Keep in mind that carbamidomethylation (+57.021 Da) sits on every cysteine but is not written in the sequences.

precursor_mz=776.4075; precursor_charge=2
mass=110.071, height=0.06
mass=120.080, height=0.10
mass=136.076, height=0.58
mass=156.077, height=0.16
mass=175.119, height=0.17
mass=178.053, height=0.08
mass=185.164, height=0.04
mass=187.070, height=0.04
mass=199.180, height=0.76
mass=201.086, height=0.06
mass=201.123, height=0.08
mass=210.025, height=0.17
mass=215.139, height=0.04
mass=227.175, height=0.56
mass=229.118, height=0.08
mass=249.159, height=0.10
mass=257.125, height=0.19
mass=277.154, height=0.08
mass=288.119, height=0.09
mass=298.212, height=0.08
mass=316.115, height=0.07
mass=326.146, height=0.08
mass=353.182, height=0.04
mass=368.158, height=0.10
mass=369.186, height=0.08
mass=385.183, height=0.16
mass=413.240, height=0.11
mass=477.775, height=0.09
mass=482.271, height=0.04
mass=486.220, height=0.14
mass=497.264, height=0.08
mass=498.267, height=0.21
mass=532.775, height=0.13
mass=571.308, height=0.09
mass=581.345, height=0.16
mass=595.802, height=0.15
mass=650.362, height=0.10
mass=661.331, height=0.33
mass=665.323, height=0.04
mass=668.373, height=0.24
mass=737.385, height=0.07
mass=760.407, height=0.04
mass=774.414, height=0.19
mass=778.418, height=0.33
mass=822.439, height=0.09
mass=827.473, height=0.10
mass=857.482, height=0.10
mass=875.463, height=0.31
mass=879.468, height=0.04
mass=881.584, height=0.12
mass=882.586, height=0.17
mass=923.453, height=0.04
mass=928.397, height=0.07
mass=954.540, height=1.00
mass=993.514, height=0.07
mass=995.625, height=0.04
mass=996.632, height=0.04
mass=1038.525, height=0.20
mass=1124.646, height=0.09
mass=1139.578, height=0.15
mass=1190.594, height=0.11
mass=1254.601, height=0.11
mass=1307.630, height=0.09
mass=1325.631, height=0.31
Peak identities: 199.18 = a2, 136.08 = Y immonium, 227.18 = b2, 661.33 = y5, 875.46 = y7, 1325.63 = y11, 498.27 = y4, 1038.53 = y8, 257.13 = y2, 774.41 = y6, 385.18 = y3, 156.08 = y1, 1139.58 = y9, 1254.60 = y10, 413.24 = b4, 249.16 = LY-28 internal, 368.16 = y3-17, 1307.63 = y11-18, 288.12 = ADT internal, 277.15 = LY internal, 298.21 = b3, 110.07 = H immonium, 215.14 = TL internal, 187.07 = AD internal
Sequence: LLADTYTLYLQTH 0.99
Modified residues: none; Elemental formula: C72H110N16O22; Monoisotopic mass: 1550.7981 Da; Precursor error: +1.5 ppm; Share of listed intensity explained: 51%; Bonds covered: 11 of 12; Protein: Protein MrgA (mrgA, P73321); Location: 23-35; Precursor neutral mass: 1550.800 Da; Specificity: one end was not made by the enzyme; Order not fixed by the main ion series: none

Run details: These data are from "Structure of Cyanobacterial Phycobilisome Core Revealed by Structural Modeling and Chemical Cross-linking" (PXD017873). The sample was sourced from Synechocystis sp. PCC 6803 substr. GT-S. Sample details: treatment: BS3 chemical cross-linking. Digest: trypsin. Instrument | Q Exactive HF.